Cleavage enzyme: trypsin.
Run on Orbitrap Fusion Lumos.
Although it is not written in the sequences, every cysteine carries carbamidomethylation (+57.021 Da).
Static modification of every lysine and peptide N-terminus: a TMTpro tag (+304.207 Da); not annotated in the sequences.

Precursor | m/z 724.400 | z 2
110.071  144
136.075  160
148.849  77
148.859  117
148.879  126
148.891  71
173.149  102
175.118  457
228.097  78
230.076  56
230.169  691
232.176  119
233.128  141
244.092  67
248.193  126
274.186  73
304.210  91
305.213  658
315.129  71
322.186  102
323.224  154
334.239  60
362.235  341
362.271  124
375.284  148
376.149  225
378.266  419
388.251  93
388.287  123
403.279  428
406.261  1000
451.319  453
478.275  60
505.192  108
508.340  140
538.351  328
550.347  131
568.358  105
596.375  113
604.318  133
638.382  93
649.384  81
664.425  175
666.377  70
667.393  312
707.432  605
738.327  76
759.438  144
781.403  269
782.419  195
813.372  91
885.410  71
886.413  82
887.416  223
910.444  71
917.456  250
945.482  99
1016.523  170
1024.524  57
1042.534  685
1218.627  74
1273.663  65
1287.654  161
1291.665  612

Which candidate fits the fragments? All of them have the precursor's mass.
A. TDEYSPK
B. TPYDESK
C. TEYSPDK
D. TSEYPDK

B (TPYDESK). The number of matched b and y ions is 3 for A, 10 for B, 3 for C and 3 for D.

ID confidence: confident
Fragment matches: 136.075: imm Y | 305.213: whole tag | 376.149: int(PYD) | 378.266: a1 | 406.261: b1 | 451.319: y1 | 505.192: int(PYDE) | 538.351: y2 | 638.382: a3 | 649.384: y3-H2O | 666.377: b3 | 667.393: y3 | 781.403: b4 | 782.419: y4 | 910.444: b5 | 945.482: y5 | 1024.524: y6-H2O | 1042.534: y6